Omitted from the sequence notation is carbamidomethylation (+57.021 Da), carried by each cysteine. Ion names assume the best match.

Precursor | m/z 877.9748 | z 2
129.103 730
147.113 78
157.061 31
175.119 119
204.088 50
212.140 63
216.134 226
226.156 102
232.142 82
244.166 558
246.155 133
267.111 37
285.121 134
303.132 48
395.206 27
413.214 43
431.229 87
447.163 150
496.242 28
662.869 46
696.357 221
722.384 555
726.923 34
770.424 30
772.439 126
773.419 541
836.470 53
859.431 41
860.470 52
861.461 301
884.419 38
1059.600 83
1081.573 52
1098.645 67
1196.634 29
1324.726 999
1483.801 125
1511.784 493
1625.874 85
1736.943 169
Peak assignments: 147.113: y1, 244.166: y2, 1098.645: y11, 1324.726: y13, 662.869: y13 2+, 726.923: y14 2+, 770.424: y15 2+, 303.132: b4, 431.229: b5, 1511.784: b16, 129.103: y1-H2O, 226.156: y2-H2O, 285.121: b4-H2O, 413.214: b5-H2O, 1483.801: a16
Best hit: AGSSKPEASRPLTTGAPK, probability 90%
Formula: C74H127N23O26
Calculated mass: 1753.9323 Da
Mass error: +1.6 ppm
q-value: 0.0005
Protein match: NADH dehydrogenase (Ubiquinone) flavoprotein 3 (Ndufv3, Q91WP8)
Location: 185-202
Observed mass: 1753.935 Da
Order not fixed by the main ion series: A1-S3, P6-E7, A8-A16

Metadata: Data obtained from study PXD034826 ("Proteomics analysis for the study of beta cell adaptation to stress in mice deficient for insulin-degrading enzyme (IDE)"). The biological material was derived from Mus musculus. The sample: strain: NOD; material: pancreatic islets. Proteolysis was carried out with trypsin. Acquisition instrument: timsTOF. Processing: isotope clusters collapsed and converted to charge 1; other peaks left as measured.